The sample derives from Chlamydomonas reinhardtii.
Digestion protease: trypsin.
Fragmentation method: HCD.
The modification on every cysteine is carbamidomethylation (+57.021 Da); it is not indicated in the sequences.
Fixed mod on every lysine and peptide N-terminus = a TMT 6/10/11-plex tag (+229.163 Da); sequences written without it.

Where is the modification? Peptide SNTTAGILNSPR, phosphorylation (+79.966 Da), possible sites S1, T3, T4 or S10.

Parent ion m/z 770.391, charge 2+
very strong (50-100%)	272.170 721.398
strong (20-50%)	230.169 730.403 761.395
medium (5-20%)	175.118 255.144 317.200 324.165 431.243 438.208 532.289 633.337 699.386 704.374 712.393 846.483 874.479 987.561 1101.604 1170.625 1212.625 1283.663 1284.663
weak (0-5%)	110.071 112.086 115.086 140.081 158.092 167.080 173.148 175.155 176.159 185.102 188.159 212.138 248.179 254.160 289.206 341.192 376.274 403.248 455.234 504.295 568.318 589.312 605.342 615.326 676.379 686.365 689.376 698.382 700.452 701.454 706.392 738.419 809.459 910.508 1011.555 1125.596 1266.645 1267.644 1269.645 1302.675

S10 fits b4 at 633.337, b7 at 874.479 and b8 at 987.561; the alternative, T4, fails to. Fits S10, not T3: b4 at 633.337, b7 at 874.479 and b8 at 987.561. There is a fit between b4 at 633.337, b7 at 874.479 and b8 at 987.561 and S10, and none between b4 at 633.337, b7 at 874.479 and b8 at 987.561 and S1. Modification site S10, peptide SNTTAGILNS(ph)PR.

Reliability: near certain
Ion assignments: y1 at 175.118 | y2 at 272.170 | b1 at 317.200 | b2 at 431.243 | b3 at 532.289 | b4 at 633.337 | b5 at 704.374 | b6 at 761.395 | b7 at 874.479 | b8 at 987.561 | b9 at 1101.604 | y1-NH3 at 158.092 | y2-H2O at 254.160 | y2-NH3 at 255.144 | y3-H3PO4 at 341.192 | y4-H3PO4 at 455.234 | y5-H3PO4 at 568.318 | y7-H3PO4 at 738.419 | y8-H3PO4 at 809.459 | y9-H3PO4 at 910.508 | y10-H3PO4 at 1011.555 | y11-H3PO4 at 1125.596 | b4-H2O at 615.326 | b5-H2O at 686.365 | b10-H3PO4 at 1170.625 | a1 at 289.206 | a2 at 403.248 | a3 at 504.295 | a4 at 605.342 | a5 at 676.379 | a7 at 846.483 | precursor-H3PO4^2 at 721.398 | imm. R-NH3 at 112.086 | cleaved tag at 230.169